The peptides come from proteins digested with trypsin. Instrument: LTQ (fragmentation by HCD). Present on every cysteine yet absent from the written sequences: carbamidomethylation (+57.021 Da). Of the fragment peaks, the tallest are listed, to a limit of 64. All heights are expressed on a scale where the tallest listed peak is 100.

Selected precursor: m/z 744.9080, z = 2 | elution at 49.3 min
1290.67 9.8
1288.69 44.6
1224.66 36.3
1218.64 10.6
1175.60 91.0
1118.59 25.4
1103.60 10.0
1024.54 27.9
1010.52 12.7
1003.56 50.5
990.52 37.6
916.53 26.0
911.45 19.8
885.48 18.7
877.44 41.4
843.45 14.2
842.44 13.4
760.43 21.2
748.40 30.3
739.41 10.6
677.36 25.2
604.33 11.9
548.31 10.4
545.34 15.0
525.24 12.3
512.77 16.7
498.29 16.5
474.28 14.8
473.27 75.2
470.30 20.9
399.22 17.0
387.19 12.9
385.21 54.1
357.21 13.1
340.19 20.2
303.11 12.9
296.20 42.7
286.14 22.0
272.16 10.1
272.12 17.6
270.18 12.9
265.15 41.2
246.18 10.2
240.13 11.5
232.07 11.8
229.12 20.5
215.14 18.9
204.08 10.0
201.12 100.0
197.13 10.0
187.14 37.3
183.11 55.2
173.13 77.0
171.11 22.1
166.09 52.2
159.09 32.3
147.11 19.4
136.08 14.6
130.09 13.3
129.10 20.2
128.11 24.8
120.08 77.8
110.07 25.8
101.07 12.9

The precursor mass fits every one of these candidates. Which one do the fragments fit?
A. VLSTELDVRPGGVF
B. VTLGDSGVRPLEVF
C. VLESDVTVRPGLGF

B = VTLGDSGVRPLEVF. Totals of matched b and y ions: 3 for A, 13 for B and 3 for C.

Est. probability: 99%
Explained peaks:
imm. F 120.08
y(1) 166.09
int LG 171.11
a(2) 173.13
b(2)-18 183.11
int TL-28 187.14
int TL-18 197.13
b(2) 201.12
int TL 215.14
int EV 229.12
y(2) 265.15
int TLG 272.16
int LGD 286.14
b(3)-18 296.20
int PLE 340.19
int TLGD 387.19
b(11)(2+) 548.31
y(5) 604.33
y(6) 760.43
b(9) 885.48
y(8) 916.53
y(9) 1003.56
y(10) 1118.59
y(11) 1175.60
b(12) 1224.66
y(12) 1288.69